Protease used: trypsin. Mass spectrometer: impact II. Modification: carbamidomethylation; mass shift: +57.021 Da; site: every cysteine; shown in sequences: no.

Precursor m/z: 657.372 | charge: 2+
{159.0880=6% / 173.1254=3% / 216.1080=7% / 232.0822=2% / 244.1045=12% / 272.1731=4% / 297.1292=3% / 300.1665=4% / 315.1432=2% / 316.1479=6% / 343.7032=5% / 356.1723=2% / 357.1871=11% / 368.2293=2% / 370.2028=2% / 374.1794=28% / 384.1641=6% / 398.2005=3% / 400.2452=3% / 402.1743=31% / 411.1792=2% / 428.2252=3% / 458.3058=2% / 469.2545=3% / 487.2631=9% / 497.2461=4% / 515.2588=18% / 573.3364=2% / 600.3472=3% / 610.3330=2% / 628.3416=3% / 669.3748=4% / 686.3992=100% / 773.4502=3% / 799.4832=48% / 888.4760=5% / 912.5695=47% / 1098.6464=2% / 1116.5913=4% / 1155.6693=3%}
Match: SAGWIIPMGILR
Confidence: confident
Modified residues: none
Theoretical neutral mass: 1312.7326 Da
Share of listed intensity explained: 79%
Bond coverage: 6 of 11
Labelled peaks: y4 458.3058; y6 686.3992; y6++ 343.7032; y7 799.4832; y7++ 400.2452; y8 912.5695; y9 1098.6464; y10 1155.6693; b4 402.1743; b5 515.2588; b6 628.3416; y6-NH3 669.3748; b4-H2O 384.1641; b5-H2O 497.2461; b6-H2O 610.3330; a4 374.1794; a5 487.2631; a6 600.3472; int AGW 315.1432; int AGWI 428.2252